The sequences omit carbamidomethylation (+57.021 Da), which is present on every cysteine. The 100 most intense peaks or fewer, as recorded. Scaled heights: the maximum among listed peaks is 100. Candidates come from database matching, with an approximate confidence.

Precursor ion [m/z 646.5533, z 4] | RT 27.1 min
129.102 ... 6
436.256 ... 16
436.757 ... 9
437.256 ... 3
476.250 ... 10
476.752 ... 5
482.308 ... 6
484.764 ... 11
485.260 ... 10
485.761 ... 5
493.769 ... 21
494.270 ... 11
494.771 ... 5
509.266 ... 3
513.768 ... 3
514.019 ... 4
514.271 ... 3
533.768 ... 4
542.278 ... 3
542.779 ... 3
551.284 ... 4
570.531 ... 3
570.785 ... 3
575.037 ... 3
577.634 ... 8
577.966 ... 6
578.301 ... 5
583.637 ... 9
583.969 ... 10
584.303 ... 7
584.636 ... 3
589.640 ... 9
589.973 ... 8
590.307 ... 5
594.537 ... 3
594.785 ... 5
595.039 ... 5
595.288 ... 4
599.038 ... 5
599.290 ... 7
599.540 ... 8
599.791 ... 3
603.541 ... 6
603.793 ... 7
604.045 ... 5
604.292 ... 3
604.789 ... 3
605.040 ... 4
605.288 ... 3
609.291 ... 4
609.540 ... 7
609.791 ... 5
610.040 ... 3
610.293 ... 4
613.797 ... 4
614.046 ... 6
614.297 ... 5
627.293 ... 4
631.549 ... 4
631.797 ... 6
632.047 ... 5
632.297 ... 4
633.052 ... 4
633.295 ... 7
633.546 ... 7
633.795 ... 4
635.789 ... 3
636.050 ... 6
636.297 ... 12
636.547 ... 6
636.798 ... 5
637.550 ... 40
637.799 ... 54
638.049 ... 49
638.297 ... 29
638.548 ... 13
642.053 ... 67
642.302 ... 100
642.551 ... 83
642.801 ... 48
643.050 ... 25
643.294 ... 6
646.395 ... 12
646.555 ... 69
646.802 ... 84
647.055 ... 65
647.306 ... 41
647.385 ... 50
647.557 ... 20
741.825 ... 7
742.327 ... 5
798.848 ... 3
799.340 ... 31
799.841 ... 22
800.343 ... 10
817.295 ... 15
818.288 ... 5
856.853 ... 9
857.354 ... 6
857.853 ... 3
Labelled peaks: 436.256 is y7^2; 493.769 is y8^2 +D; 551.284 is y9^2 +D; 589.640 is y15^3; 603.541 is y20^4; 632.297 is y21^4 +D; 817.295 is b7; 635.789 is b11^2; 741.825 is b13^2 +PD; 799.340 is b14^2 +D; 856.853 is b15^2 +D; 484.764 is y8-18^2; 485.260 is y8-17^2; 542.278 is y9-18^2; 642.053 is p-18^4; 642.302 is p-17^4; 646.555 is p^4; 436.757 is y7^2 13C; 437.256 is y7^2 13C2; 485.761 is y8-17^2 13C; 494.270 is y8^2 13C; 494.771 is y8^2 13C2; 542.779 is y9-18^2 13C; 589.973 is y15^3 13C; 590.307 is y15^3 13C2; 603.793 is y20^4 13C; 604.045 is y20^4 13C2; 604.292 is y20^4 13C3; 642.551 is p-17^4 13C; 642.801 is p-17^4 13C2; 643.050 is p-17^4 13C3; 646.802 is p^4 13C; 647.055 is p^4 13C2; 647.306 is p^4 13C3; 742.327 is b13^2 13C; 799.841 is b14^2 13C; 800.343 is b14^2 13C2; 857.354 is b15^2 13C; 857.853 is b15^2 13C2
Call: GDDEDREPSLRPDDDRVPRRGM
Match confidence: fairly confident, 90%
Theoretical neutral mass: 2582.1892 Da
Precursor error: -2.0 ppm
Intensity explained: 61%
Bonds covered: 7 of 21
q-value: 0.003
Specificity: one end was not made by the enzyme

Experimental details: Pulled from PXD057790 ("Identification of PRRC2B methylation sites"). Sample: Homo sapiens. Proteins were proteolysed with chymotrypsin. Run on Q Exactive, fragmented with HCD.